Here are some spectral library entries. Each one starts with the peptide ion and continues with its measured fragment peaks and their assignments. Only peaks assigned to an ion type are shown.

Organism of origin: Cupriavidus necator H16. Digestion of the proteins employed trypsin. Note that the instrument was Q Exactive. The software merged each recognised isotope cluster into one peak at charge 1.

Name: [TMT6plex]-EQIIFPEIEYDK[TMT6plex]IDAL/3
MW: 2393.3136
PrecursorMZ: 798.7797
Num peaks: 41
101.0720 35 imm Q
102.0560 72 imm E
120.0817 588 imm F
132.1028 70 y1
136.0766 244 imm Y
159.0773 75 int DA-28
187.0726 70 int DA
199.1089 204 int PE-28
201.1244 41 int ID-28
203.1402 64 y2
215.1404 63 int EI-28
227.1039 518 int PE
229.1197 72 int ID
230.1716 692 whole tag
243.1353 73 int EI
245.1299 55 int FP
340.1882 93 int PEI
359.2148 106 b1
374.1732 77 int FPE
459.2805 43 a2
469.2314 76 int PEIE
473.2953 50 int DK[TMT6plex]
487.2740 494 b2
572.3629 206 a3
586.3779 147 int DK[TMT6plex]I
600.3577 871 b3
636.3571 97 int YDK[TMT6plex]
685.4462 72 a4
701.4045 92 int DK[TMT6plex]ID
713.4419 999 b4
765.4009 68 int EYDK[TMT6plex]
788.5102 137 y5
832.5161 85 a5
860.5110 705 b5
903.5371 136 y6
1066.6036 174 y7
1086.6050 239 b7
1177.6294 37 y8-18
1195.6454 113 y8
1308.7249 51 y9
1964.0812 54 b12
Confidence in the match: 99%

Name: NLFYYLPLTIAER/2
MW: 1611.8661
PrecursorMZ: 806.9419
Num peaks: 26
102.0560 86 imm E
120.0818 999 imm F
136.0766 404 imm Y
158.0934 68 y1-17
175.1202 380 y1
183.1507 110 int LP-28
197.1298 84 int LT-18
200.1407 692 a2
211.1093 58 b2-17
211.1458 92 int LP
215.1404 84 int LT
228.1357 420 b2
283.1459 188 int FY-28
294.1836 88 int PLT-18
311.1412 175 int FY
312.1930 110 int PLT
357.1936 78 b3-18
358.1766 81 b3-17
375.2045 308 b3
425.2778 61 int LPLT
488.2869 62 y4
799.4693 667 y7
912.5557 226 y8
1075.6191 378 y9
1238.6782 351 b10
1385.7513 123 y11
Confidence in the match: 99%